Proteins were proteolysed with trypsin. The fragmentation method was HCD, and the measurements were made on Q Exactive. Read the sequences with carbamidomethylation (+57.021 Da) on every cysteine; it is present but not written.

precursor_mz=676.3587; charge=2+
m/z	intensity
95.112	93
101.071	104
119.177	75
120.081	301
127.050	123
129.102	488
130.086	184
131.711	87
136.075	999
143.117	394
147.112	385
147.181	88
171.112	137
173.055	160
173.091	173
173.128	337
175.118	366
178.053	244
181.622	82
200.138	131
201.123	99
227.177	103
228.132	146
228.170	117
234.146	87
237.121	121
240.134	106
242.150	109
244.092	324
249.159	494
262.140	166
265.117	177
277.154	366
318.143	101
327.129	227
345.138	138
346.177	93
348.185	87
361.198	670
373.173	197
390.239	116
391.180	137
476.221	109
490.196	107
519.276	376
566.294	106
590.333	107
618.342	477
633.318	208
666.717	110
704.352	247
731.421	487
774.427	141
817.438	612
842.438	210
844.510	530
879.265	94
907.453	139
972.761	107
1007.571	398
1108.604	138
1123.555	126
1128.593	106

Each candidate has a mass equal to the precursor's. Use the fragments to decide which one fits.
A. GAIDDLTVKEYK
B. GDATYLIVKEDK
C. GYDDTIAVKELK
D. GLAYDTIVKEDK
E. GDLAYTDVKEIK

B (GDATYLIVKEDK).

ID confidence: firm
Annotated peaks: 129.102 y1-H2O | 130.086 y1-NH3 | 136.075 immonium Y | 147.112 y1 | 173.055 b2 | 244.092 b3 | 262.140 y2 | 327.129 b4-H2O | 345.138 b4 | 373.173 y3-H2O | 390.239 int(YLI) | 391.180 y3 | 490.196 b5-H2O | 519.276 y4 | 590.333 y10 2+ | 618.342 y5 | 731.421 y6 | 844.510 y7 | 1007.571 y8